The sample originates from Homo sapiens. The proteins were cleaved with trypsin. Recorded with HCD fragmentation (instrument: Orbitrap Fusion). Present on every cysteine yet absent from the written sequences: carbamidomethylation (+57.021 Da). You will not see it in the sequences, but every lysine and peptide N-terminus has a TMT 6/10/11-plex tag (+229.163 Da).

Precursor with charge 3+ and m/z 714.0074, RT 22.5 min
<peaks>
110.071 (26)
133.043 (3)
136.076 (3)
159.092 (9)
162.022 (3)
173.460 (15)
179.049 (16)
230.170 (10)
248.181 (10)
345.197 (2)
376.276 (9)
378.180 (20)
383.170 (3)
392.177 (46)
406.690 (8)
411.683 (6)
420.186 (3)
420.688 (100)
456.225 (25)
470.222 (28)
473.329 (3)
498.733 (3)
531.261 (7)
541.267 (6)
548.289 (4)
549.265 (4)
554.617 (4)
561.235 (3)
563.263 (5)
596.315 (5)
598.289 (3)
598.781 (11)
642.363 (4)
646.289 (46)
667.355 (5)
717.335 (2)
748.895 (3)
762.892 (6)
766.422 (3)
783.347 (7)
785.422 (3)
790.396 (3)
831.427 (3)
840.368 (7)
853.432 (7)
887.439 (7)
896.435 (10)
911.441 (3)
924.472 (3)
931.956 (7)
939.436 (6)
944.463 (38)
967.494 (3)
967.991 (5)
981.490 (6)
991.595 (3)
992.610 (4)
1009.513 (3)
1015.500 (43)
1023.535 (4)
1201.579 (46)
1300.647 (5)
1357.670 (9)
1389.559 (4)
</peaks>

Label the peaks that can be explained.
y1 +C = 179.049 | y5 = 561.235 | y6 +R = 717.335 | y8 +GL = 887.439 | y9 +G = 944.463 | y10 +A = 1015.500 | y11 +W = 1201.579 | y12 +V = 1300.647 | y13 +G = 1357.670 | b1 +D = 345.197 | b3 +GE = 531.261 | b4 +D = 646.289 | b5 +H = 783.347 | b5^2+ = 392.177 | b6 +G = 840.368 | b6^2+ = 420.688 | b7 +V = 939.436 | b7^2+ = 470.222 | b8^2+ +W = 563.263 | b9^2+ +A = 598.781 | b13^2+ = 790.396 | b15^2+ +PD = 896.435 | b16^2+ +A = 931.956 | b17^2+ +V = 981.490 | b5-18^2+ = 383.170 | b6-18^2+ = 411.683 | a7 = 911.441 | immonium H = 110.071 | immonium C(cam) = 133.043 | immonium W = 159.092 | cleaved tag = 230.170

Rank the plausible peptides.
DGEDHGVWAGGLRPDAVC
Assignment confidence: 0.99

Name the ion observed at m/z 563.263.
You are looking at b8^2+ at m/z 563.263, which corresponds to the first 8 residues (DGEDHGVW), charge 2+.

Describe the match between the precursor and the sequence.
Referenced to the computed m/z of 714.0075, the error is -0.1 ppm.

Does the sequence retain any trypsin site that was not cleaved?
Missed sites: 0.